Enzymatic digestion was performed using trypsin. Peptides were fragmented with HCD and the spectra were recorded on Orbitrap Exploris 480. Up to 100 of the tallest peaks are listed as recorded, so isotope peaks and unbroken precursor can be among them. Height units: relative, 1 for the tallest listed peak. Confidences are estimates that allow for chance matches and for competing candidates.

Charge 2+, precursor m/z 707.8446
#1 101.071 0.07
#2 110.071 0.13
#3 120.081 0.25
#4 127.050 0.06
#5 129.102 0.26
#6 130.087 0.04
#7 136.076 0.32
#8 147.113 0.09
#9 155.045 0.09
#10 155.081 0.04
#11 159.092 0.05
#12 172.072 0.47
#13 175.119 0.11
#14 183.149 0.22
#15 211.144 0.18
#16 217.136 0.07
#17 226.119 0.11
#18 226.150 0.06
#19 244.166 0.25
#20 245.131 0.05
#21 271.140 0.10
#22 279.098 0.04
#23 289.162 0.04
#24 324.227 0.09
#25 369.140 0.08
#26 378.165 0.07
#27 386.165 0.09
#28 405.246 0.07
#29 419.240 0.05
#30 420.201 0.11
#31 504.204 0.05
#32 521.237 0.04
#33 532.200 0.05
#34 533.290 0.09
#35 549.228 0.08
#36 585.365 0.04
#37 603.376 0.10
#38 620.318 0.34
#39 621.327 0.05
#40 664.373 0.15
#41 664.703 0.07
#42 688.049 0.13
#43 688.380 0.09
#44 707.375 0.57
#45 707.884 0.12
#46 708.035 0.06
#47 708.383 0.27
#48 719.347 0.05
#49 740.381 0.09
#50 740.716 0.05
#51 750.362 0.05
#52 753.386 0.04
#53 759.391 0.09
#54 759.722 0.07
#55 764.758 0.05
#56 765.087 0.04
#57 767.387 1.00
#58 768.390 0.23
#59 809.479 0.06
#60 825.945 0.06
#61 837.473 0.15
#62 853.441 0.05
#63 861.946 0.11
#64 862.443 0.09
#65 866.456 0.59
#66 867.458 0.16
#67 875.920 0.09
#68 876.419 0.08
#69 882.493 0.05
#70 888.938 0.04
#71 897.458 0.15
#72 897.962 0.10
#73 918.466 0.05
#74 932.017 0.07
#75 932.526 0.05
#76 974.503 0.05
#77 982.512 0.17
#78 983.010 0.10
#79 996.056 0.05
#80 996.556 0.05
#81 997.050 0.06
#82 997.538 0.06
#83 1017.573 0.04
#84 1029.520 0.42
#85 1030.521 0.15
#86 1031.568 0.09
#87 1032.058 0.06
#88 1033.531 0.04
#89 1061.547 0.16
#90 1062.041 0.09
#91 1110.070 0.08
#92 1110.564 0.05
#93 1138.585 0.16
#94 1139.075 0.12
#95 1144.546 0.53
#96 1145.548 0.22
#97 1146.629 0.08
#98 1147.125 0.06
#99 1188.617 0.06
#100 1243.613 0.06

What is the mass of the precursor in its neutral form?
Result 1413.675 Da; calc: (m/z − 1.00728) × 2.

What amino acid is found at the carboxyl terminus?
Arginine, symbol R.

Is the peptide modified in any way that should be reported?
No, none.

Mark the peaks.
175.119: y1
289.162: y2
420.201: y3
533.290: y4
620.318: y5
767.387: y6
866.456: y7
1029.520: y8
1144.546: y9
1243.613: y10
172.072: b2
271.140: b3
386.165: b4
549.228: b5
750.362: y6-NH3
155.045: b2-NH3
369.140: b4-NH3
532.200: b5-NH3
521.237: a5
217.136: internal LM-CO
245.131: internal LM
279.098: internal DY
378.165: internal VDY
120.081: imm(F)
136.076: imm(Y)
621.327: y5 13C
768.390: y6 13C
867.458: y7 13C
1030.521: y8 13C
1145.548: y9 13C

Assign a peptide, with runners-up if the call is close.
1) GNVDYVFSLMNR, near certain

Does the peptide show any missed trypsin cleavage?
Count: 0.

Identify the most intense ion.
Peak m/z 767.387 -> y6: the last 6 residues (FSLMNR), charge 1+.

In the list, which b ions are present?
b2, b3, b4 and b5.

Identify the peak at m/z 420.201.
You are looking at y3 at m/z 420.201, which corresponds to the last 3 residues (MNR), charge 1+.